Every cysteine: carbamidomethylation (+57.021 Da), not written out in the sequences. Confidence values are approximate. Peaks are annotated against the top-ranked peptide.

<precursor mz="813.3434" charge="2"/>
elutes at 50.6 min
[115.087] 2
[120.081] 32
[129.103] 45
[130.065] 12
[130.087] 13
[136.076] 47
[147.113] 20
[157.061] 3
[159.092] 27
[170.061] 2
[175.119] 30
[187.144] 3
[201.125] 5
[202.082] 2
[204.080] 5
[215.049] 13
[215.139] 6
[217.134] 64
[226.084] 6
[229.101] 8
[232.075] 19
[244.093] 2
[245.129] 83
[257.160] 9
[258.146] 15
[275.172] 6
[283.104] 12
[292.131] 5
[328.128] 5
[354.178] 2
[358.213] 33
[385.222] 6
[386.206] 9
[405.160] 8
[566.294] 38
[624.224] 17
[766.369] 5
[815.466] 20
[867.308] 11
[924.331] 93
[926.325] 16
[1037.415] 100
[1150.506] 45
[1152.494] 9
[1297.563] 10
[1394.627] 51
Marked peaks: {"y1 +R": 175.119, "y4 +CCE": 624.224, "y6 +NE": 867.308, "y7 +G": 924.331, "y8 +L": 1037.415, "y9 +I": 1150.506, "y10 +F": 1297.563, "y11 +P": 1394.627, "b2 +AC": 232.075, "a2": 204.080, "internal PF-CO": 217.134, "internal NE-H2O": 226.084, "internal NE": 244.093, "internal PF": 245.129, "internal PFI": 358.213, "internal CPF": 405.160, "imm F": 120.081}
Proposed peptide: ACPFILGNECCER [near certain]
Bonds covered: 8 of 12
Neutral mass: 1624.672 Da
Stretches of unproven order: A1-C2, N8-E9, C10-E12

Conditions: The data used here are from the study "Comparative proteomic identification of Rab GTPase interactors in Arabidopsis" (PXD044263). The sample is from Arabidopsis thaliana. Recorded for this sample: strain: Col-0; material: roots; treatment: naphthyl acetic acid; dose: 5 µM; time: 3 days after treatment (17 days growth); medium: 0.3x Murashige and Skoog, 1% sucrose, liquid; extract: anti-GFP co-immunoprecipitation of crosslinked microsomes. Digestion enzyme: trypsin. Measured on Q Exactive.